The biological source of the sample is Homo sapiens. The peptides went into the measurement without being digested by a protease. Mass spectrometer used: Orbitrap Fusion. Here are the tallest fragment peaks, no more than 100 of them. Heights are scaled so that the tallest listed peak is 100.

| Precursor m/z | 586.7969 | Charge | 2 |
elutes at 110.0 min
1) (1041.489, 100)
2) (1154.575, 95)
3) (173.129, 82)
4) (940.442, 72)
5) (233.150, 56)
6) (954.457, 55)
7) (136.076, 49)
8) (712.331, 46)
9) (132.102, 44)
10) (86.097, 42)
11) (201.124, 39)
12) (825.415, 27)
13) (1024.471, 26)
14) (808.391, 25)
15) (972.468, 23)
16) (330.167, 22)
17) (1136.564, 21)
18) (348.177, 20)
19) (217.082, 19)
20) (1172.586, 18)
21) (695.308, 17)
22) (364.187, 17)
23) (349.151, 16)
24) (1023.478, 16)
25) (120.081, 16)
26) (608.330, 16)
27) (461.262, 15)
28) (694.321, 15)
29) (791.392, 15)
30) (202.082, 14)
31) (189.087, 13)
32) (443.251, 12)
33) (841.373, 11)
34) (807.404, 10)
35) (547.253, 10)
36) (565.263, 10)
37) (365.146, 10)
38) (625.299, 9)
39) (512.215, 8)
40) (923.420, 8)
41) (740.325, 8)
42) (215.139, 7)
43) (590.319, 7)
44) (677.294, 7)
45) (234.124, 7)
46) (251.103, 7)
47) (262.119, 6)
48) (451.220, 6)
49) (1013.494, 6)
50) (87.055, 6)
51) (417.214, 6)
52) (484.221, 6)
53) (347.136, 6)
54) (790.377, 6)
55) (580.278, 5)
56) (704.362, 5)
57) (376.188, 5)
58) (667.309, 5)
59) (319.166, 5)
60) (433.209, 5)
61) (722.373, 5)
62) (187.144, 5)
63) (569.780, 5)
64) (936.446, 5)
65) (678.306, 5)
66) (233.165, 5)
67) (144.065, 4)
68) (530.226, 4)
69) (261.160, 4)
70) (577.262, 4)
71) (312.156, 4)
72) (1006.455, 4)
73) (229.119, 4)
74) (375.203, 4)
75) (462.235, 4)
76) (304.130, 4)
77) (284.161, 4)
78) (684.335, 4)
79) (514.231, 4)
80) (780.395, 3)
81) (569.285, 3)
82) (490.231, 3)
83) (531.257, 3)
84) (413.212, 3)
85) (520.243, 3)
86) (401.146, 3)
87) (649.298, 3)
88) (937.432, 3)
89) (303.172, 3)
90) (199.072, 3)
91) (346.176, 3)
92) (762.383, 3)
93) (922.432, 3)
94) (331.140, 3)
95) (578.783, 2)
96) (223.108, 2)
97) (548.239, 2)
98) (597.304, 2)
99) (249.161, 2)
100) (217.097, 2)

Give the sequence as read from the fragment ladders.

A precursor at m/z 586.7969 with charge 2+ means a neutral mass of 1171.579 Da.

Starting from water plus a proton (19.018), the y series reads from the C-terminus:
y1 132.102: +113.084 = L/I
y2 233.150: +101.048 = T
y3 348.177: +115.027 = D
y4 461.262: +113.085 = L/I
y5 608.330: +147.068 = F
y6 722.373: +114.043 = N
y8 972.468: +250.095 = a gap (could be C + F, or S + Y, in either order)
The whole peptide (MH+) lies 200.12 above the last y ion, matching a gap (could be L/I + S, or T + V, in either order)

We read the b series from the N-terminus, starting from a proton (1.007):
b2 201.124: +200.117 = a gap (could be L/I + S, or T + V, in either order)
b3 364.187: +163.063 = Y
b4 451.220: +87.033 = S
b5 565.263: +114.043 = N
b6 712.331: +147.068 = F
b7 825.415: +113.084 = L/I
b8 940.442: +115.027 = D
b9 1041.489: +101.047 = T
Gap between the last b ion and the whole peptide (MH+, less water): 113.09 = L/I

That gives <gap 200.117>YSNFLDTL; these steps do not settle the rest. Each L may be isoleucine.

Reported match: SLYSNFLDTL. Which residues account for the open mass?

200.117 Da is SL, whose residues add up to 200.116.
Whole peptide: calculated 1171.576 Da, measured 1171.579.

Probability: 99%
Assignments: 1041.489 b9; 173.129 a2; 940.442 b8; 233.150 y2; 954.457 y8-H2O; 136.076 Y immonium; 712.331 b6; 132.102 y1; 86.097 L/I immonium; 201.124 b2; 825.415 b7; 1024.471 b9-NH3; 808.391 b7-NH3; 972.468 y8; 330.167 y3-H2O; 348.177 y3; 217.082 DT internal; 1172.586 precursor; 695.308 b6-NH3; 364.187 b3; 349.151 SNF internal; 1023.478 b9-H2O; 120.081 F immonium; 608.330 y5; 461.262 y4; 694.321 b6-H2O; 791.392 y7-H2O; 202.082 SN internal; 189.087 DT-CO internal; 443.251 y4-H2O; 807.404 b7-H2O; 547.253 b5-H2O; 565.263 b5; 365.146 YSN internal; 512.215 YSNF internal; 923.420 b8-NH3; 215.139 y2-H2O; 590.319 y5-H2O; 234.124 NF-CO internal; 251.103 YS internal; 262.119 NF internal; 451.220 b4; 1013.494 a9; 87.055 N immonium; 347.136 YSN-H2O internal; 704.362 y6-H2O; 376.188 FLD internal; 433.209 b4-H2O; 722.373 y6; 233.165 FL-CO internal; 261.160 FL internal; 229.119 LD internal; 375.203 NFL internal; 462.235 SNFL internal; 684.335 a6; 490.231 NFLD internal; 199.072 DT-H2O internal; 346.176 b3-H2O; 922.432 b8-H2O; 331.140 SNF-H2O internal; 223.108 YS-CO internal; 548.239 b5-NH3